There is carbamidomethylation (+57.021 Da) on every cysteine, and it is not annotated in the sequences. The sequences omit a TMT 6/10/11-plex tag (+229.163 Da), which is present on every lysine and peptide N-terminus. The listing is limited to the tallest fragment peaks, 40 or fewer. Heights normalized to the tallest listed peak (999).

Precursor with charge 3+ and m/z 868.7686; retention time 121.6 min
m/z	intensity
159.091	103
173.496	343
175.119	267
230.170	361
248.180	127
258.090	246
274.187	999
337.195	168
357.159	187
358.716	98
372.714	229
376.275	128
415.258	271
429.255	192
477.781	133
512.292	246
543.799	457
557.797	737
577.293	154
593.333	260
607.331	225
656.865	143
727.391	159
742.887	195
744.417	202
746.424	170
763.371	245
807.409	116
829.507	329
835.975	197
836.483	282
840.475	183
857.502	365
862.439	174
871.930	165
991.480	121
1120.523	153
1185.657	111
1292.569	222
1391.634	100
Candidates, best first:
1) GRTEAIPCVVGDEEVWTSDVR 99%
Molecular formula: C108[13C]4H179N30[15N]O38S; Monoisotopic mass: 2603.2853 Da; Mass error: -0.5 ppm; Matched intensity: 72%; Measured neutral mass: 2603.284 Da; Residues the ladder does not order: G1-E4, G11-D12, T17-D19
Ions assigned: {"immonium W": 159.091, "y1": 175.119, "whole tag": 230.170, "internal PC": 258.090, "y2": 274.187, "b4²⁺": 337.195, "internal PCV": 357.159, "b5²⁺": 372.714, "b6²⁺": 429.255, "b7²⁺": 477.781, "b8²⁺": 557.797, "y5": 577.293, "b9²⁺": 607.331, "b10²⁺": 656.865, "b5-NH3": 727.391, "b12²⁺": 742.887, "b5": 744.417, "y6": 763.371, "b13²⁺": 807.409, "a6": 829.507, "b6-NH3": 840.475, "b6": 857.502, "y7": 862.439, "b14²⁺": 871.930, "y8": 991.480, "y9": 1120.523, "y11": 1292.569, "y12": 1391.634}

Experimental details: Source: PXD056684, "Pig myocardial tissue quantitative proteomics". Sample organism: Sus scrofa domesticus. Experimental condition: strain: Large White; material: myocardial tissue. The proteins underwent trypsin digestion. These are HCD spectra acquired on Orbitrap Fusion.